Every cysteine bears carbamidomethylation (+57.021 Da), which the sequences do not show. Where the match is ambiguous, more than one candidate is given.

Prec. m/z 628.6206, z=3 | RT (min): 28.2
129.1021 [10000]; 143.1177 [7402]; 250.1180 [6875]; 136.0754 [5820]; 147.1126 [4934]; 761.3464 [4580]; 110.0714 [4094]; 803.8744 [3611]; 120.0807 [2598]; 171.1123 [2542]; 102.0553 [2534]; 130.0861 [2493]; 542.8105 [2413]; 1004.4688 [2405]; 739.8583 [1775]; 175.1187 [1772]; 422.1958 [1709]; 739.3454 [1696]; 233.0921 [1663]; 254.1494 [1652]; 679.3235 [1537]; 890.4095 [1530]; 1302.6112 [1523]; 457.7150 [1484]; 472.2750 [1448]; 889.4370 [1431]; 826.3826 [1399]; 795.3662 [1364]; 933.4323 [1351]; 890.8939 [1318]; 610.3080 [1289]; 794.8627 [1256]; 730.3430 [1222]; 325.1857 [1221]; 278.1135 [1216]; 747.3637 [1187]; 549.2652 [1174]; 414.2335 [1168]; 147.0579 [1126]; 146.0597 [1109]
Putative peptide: NYEEEMAKKPDCLEK 99%
PTMs: only the fixed ones
Monoisotopic mass: 1882.8441 Da
From protein: Actin-related protein T3 (ACTRT3, Q9BYD9)
Location: 221-235
Fragment ions:
129.1021 [10000] y1-H2O; 143.1177 [7402] ?; 250.1180 [6875] a2; 136.0754 [5820] Imm-Y; 147.1126 [4934] y1; 761.3464 [4580] y6; 110.0714 [4094] ?; 803.8744 [3611] y13 2+; 120.0807 [2598] ?; 171.1123 [2542] ?; 102.0553 [2534] Imm-E; 130.0861 [2493] y1-NH3; 542.8105 [2413] ?; 1004.4688 [2405] ?; 739.8583 [1775] ?; 175.1187 [1772] ?; 422.1958 [1709] ?; 739.3454 [1696] y12 2+; 233.0921 [1663] ?; 254.1494 [1652] ?; 679.3235 [1537] ?; 890.4095 [1530] ?; 1302.6112 [1523] ?; 457.7150 [1484] ?; 472.2750 [1448] ?; 889.4370 [1431] y7; 826.3826 [1399] ?; 795.3662 [1364] y13-NH3 2+; 933.4323 [1351] ?; 890.8939 [1318] ?; 610.3080 [1289] y10 2+; 794.8627 [1256] y13-H2O 2+; 730.3430 [1222] y12-H2O 2+; 325.1857 [1221] ?; 278.1135 [1216] b2; 747.3637 [1187] ?; 549.2652 [1174] y4; 414.2335 [1168] ?; 147.0579 [1126] ?; 146.0597 [1109] ?

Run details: In terms of species, the sample is from Homo sapiens. Conditions of this sample: material: ejaculated spermatozoa. Dissociation method: HCD.